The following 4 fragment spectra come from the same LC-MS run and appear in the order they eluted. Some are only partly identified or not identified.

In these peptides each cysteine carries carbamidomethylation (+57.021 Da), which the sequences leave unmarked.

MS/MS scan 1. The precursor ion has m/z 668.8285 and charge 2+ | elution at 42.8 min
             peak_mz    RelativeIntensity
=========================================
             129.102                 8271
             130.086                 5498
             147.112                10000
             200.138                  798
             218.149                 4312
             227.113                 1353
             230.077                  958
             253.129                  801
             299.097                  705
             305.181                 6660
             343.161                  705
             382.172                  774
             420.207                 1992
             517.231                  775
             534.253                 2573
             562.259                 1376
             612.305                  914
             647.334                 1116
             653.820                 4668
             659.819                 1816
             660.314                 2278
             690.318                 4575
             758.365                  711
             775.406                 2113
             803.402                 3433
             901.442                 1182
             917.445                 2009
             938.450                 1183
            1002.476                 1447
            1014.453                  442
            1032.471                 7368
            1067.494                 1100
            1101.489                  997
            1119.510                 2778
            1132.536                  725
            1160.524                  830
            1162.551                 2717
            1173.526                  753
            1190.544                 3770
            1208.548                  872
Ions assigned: -
Best candidate: no reliable match

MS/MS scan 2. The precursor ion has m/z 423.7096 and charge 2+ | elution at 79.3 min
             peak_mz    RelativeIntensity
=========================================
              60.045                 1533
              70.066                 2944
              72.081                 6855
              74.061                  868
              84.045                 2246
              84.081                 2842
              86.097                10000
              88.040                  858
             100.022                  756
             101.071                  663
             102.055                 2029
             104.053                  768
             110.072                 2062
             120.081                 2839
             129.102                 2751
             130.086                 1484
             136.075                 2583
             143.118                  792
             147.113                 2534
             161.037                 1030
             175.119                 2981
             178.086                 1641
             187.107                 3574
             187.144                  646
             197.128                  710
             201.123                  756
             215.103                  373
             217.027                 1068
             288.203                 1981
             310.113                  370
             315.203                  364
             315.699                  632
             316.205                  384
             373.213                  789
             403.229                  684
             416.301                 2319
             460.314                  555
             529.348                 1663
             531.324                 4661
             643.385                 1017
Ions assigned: -
Best candidate: unknown

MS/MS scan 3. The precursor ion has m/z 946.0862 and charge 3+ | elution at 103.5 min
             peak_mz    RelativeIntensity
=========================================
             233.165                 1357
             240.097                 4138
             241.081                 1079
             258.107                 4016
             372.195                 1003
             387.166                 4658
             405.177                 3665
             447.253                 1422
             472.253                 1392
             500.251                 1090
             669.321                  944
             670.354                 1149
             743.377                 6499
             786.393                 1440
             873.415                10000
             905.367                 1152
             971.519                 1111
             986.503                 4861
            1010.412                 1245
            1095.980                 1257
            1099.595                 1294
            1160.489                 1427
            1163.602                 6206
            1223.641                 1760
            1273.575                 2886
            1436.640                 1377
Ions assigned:
743.38	y6
372.20	y6(2+)
1010.41	y18(2+)
258.11	b2
405.18	b3
669.32	y5-NH3
240.10	b2-H2O
241.08	b2-NH3
387.17	b3-H2O
500.25	b4-H2O
Best candidate: EQFIEAVTVSAGDEEEDEDGPREER
P(correct): 0.60

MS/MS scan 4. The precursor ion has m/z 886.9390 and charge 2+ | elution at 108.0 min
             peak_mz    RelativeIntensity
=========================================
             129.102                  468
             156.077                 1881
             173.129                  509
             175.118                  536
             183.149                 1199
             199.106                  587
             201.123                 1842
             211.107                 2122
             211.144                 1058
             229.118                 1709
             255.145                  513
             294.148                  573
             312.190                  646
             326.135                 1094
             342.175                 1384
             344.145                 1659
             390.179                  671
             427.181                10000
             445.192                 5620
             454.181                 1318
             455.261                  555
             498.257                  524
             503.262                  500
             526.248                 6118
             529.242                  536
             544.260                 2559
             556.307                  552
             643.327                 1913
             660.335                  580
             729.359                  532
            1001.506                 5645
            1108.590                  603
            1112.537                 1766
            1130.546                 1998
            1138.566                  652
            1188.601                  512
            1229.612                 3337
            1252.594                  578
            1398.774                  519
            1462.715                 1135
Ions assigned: -
Best candidate: unidentified

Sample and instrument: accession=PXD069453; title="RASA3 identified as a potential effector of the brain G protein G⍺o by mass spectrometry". Species: Mus musculus. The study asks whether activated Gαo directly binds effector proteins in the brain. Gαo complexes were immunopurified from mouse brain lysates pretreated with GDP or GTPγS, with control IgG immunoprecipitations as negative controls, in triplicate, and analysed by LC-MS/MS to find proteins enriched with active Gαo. Conditions of this sample: material: whole brain lysate immunoprecipitate; treatment: anti-Gαo IP, GTPγS; dose: 100 µM nucleotide; extract: gel plug in-gel tryptic digest. The digesting enzyme was trypsin. Spectra were acquired on Q Exactive Plus.